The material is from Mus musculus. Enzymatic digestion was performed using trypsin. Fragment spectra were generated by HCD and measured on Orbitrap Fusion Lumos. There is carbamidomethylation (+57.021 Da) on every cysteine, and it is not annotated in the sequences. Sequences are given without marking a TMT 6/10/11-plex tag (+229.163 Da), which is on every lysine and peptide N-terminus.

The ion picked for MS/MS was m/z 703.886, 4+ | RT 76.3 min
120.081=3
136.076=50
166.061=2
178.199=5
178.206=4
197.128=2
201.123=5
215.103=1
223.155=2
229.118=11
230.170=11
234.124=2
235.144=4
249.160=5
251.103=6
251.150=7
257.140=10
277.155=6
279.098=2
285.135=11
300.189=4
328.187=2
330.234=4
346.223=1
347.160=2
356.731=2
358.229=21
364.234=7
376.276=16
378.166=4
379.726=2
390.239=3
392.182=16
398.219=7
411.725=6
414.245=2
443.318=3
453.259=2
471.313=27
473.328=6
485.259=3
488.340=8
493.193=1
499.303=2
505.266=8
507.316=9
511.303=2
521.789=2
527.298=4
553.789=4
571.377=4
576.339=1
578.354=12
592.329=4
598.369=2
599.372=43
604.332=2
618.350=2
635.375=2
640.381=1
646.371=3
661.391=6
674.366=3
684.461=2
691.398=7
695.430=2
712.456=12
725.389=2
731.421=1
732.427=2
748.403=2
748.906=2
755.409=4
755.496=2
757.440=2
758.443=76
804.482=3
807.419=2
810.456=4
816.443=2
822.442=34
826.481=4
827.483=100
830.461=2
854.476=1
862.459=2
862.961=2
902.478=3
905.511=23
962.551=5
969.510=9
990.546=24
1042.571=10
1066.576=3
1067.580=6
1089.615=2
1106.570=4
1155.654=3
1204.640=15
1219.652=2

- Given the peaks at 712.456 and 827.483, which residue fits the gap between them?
  The two peaks differ by 115.027; this matches aspartate (D), residue mass 115.027.

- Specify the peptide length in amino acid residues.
  Residues: 19.

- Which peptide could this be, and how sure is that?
  - QLQLDYVDLYLIHFPM[Oxidation]AMK	near certain

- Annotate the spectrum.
  827.483 -> b5, 758.443 -> y5-CH4SO, 136.076 -> Y immonium, 599.372 -> b3, 822.442 -> y5, 471.313 -> b2, 990.546 -> b6, 905.511 -> y6-CH4SO, 358.229 -> b1, 392.182 -> int. LDY, 376.276 -> y1, 1204.640 -> b8, 712.456 -> b4, 578.354 -> y3, 285.135 -> int. HF, 230.170 -> whole tag, 229.118 -> int. LD, 1042.571 -> y7-CH4SO, 257.140 -> int. HF-CO, 969.510 -> y6, 507.316 -> y2, 505.266 -> int. DLYL, 251.150 -> int. IH, 364.234 -> int. LIH, 398.219 -> int. IHF, 661.391 -> y4-CH4SO, 251.103 -> int. DY-CO, 411.725 -> y5²⁺, 277.155 -> int. LY, 201.123 -> int. LD-CO, 249.160 -> int. LY-CO, 962.551 -> a6, 553.789 -> y7²⁺, 1106.570 -> y7, 527.298 -> int. YLIH, 571.377 -> a3, 378.166 -> int. DYV, 330.234 -> a1, 810.456 -> b5-NH3, 120.081 -> F immonium, 390.239 -> int. LYL, 1155.654 -> y8-CH4SO, 443.318 -> a2, 485.259 -> y6²⁺, 1089.615 -> b7, 862.961 -> y12²⁺ isotope, 379.726 -> y5-CH4SO²⁺, 748.906 -> y10²⁺ isotope, 748.403 -> y10²⁺, 279.098 -> int. DY, 511.303 -> int. LIHF, 725.389 -> y4, 684.461 -> a4, 695.430 -> b4-NH3, 521.789 -> y7-CH4SO²⁺, 223.155 -> int. IH-CO, 830.461 -> y12-CH4SO²⁺, 328.187 -> int. VDL, 453.259 -> y6-CH4SO²⁺, 862.459 -> y12²⁺, 1219.652 -> y8, 215.103 -> int. VD, 493.193 -> int. DYVD

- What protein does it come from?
  Estradiol 17 beta-dehydrogenase 5 (Akr1c6, P70694), residues 105 to 123.